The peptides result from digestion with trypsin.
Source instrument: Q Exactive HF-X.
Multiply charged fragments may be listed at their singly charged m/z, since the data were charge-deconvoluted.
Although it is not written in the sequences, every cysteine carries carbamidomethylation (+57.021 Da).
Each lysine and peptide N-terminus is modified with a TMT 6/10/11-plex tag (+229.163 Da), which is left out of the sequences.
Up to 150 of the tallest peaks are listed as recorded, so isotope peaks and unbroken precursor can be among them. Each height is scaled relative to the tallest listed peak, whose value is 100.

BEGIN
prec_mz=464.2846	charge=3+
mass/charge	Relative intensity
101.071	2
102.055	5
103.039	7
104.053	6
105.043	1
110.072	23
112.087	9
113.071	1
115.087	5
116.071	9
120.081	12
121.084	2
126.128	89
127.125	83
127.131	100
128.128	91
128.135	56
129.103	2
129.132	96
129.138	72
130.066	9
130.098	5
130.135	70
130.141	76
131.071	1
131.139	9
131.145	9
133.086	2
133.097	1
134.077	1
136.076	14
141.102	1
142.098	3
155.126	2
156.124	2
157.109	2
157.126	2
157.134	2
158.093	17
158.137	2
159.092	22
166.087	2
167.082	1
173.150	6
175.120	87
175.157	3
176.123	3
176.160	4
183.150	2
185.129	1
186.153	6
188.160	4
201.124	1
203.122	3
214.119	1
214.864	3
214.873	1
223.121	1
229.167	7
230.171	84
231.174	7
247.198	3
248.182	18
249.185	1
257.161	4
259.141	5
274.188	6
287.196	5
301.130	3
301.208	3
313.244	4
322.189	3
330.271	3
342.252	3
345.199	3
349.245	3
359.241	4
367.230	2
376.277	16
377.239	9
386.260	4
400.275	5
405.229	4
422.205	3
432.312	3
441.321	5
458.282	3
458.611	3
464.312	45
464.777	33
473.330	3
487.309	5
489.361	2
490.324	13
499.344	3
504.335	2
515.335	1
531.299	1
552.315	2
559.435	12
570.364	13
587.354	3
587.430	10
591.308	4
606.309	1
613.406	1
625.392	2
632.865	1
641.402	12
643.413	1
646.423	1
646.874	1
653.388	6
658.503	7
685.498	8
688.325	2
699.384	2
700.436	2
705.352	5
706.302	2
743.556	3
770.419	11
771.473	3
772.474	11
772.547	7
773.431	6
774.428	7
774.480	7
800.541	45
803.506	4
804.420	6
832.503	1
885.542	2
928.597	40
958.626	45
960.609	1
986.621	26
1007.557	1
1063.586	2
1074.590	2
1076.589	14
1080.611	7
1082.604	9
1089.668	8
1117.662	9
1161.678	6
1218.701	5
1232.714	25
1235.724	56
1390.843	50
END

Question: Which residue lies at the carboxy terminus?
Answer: Arginine (R)

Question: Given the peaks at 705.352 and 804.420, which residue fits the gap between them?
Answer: Gap of 99.068 observed, consistent with residue mass 99.068 for valine (V).

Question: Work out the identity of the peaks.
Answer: 175.120: y1 +R; 274.188: y2 +V; 405.229: y3 +M; 591.308: y4 +W; 705.352: y5 +N; 804.420: y6 +V; 587.430: b1 +K; 800.541: b3 +VN; 986.621: b4 +W; 1117.662: b5 +M; 157.109: y1-H2O; 158.093: y1-NH3; 257.161: y2-NH3; 688.325: y5-NH3; 559.435: a1; 658.503: a2; 772.547: a3; 958.626: a4; 1089.668: a5; 458.282: precursor-H2O^3; 458.611: precursor-NH3^3; 1390.843: precursor; 104.053: immonium M; 112.087: immonium R-NH3; 159.092: immonium W; 230.171: cleaved tag; 126.128: reporter ion; 127.125: reporter ion; 127.131: reporter ion; 128.128: reporter ion; 128.135: reporter ion; 129.132: reporter ion; 129.138: reporter ion; 130.135: reporter ion; 130.141: reporter ion; 131.139: reporter ion; 131.145: reporter ion; 176.123: y1+i; 231.174: cleaved tag+i

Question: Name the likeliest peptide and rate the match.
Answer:
* KVNWMVR	very strong

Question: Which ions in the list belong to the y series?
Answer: y1, y2, y3, y4, y5 and y6.

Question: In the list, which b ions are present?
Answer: b1, b3, b4 and b5.

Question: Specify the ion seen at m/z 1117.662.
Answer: The peak at m/z 1117.662 is assigned to b5, which represents the first 5 residues (KVNWM), charge 1+.